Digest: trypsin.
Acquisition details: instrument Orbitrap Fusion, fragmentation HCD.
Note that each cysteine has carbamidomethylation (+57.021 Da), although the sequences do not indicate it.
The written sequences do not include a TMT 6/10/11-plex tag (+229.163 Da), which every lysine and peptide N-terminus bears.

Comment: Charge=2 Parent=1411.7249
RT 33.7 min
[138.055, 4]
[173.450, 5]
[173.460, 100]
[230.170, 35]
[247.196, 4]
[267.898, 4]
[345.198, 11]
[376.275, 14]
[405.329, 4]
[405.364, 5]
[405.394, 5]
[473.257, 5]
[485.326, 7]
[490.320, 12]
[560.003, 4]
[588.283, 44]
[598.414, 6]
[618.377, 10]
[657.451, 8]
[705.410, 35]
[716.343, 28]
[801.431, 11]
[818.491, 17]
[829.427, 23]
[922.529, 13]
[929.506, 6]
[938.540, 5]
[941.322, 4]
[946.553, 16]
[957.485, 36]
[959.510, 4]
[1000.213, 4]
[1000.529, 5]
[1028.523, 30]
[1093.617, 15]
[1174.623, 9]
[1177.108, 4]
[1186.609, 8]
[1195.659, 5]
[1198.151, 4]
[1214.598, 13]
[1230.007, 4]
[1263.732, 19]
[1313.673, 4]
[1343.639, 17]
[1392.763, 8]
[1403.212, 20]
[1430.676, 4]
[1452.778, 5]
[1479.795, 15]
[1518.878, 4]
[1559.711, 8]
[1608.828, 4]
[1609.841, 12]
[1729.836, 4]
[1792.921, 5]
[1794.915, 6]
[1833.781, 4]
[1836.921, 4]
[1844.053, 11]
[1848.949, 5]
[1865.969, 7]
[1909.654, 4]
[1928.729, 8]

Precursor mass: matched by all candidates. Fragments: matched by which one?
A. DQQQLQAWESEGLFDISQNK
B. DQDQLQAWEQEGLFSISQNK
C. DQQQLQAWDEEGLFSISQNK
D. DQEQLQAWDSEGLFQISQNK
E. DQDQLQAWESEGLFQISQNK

E, sequence DQDQLQAWESEGLFQISQNK.

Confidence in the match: near certain, 99%
Peak annotations: b3+ = 588.283, b6+ = 957.485, intact tag = 230.170, y4+ = 705.410, b7+ = 1028.523, b4+ = 716.343, b5+ = 829.427, parent-NH3++ = 1403.212, y9+ = 1263.732, y5+ = 818.491, b9+ = 1343.639, y6+ = 946.553, y11+ = 1479.795, y7+ = 1093.617, y1+ = 376.275, b8+ = 1214.598, y2+ = 490.320, b1+ = 345.198, a5+ = 801.431, y3+ = 618.377, a8+ = 1186.609, b11+ = 1559.711, y10+ = 1392.763, y14+ = 1865.969, y13+ = 1794.915, y14-NH3+ = 1848.949, a7+ = 1000.529, b2+ = 473.257, b13+ = 1729.836, y12+ = 1608.828, b10+ = 1430.676